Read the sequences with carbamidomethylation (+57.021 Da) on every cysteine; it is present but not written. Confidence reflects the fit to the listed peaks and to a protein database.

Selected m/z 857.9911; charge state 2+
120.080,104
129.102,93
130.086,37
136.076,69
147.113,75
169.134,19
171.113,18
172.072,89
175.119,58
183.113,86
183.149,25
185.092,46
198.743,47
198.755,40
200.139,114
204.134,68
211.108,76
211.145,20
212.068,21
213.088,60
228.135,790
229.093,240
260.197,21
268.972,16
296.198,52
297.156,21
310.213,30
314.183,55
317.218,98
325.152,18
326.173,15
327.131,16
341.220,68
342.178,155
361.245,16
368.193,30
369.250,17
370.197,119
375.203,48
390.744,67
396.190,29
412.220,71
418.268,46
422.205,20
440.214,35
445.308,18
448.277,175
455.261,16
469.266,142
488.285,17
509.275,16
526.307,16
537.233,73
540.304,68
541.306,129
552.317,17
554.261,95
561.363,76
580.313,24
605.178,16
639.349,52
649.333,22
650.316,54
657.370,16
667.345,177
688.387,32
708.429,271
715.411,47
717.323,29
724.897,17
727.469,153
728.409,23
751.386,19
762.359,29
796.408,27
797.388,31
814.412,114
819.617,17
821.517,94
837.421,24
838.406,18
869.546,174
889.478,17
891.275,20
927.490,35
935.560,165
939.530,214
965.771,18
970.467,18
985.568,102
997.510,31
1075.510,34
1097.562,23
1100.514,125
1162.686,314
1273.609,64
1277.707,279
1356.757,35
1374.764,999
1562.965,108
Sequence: INLPDGGLNIFISTLK, 99%
Molecular formula: C79H131N19O23
Calculated monoisotopic mass: 1713.9665 Da
Precursor error: +0.7 ppm
Backbone bonds with an ion: 13 of 15
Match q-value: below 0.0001
Protein: Lon protease (lon, A0A0B7GSF2)
Measured neutral mass: 1713.968 Da
Fragment matches: F immonium at 120.080; y1-H2O+ at 129.102; y1-NH3+ at 130.086; y1+ at 147.113; internal GL at 171.113; internal LP-CO at 183.149; internal PD-CO at 185.092; a2+ at 200.139; b2-NH3+ at 211.108; internal LP at 211.145; internal PD at 213.088; b2+ at 228.135; y2+ at 260.197; internal LPD at 326.173; internal PDGG at 327.131; b3+ at 341.220; internal GGLN at 342.178; y3+ at 361.245; internal NIF at 375.203; internal NLPD at 440.214; y4+ at 448.277; internal LNIF at 488.285; internal PDGGLN at 554.261; y5+ at 561.363; a7+ at 639.349; b7-H2O+ at 649.333; b7-NH3+ at 650.316; b7+ at 667.345; y6+ at 708.429; y7+ at 821.517; y8+ at 935.560; y11+ at 1162.686; y12+ at 1277.707; y13-H2O+ at 1356.757; y13+ at 1374.764

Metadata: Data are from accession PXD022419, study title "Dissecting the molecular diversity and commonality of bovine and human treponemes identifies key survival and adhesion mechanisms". Sample details: organism: Treponema phagedenis; material: cell pellet. Cleavage enzyme: trypsin. Instrument | Q Exactive.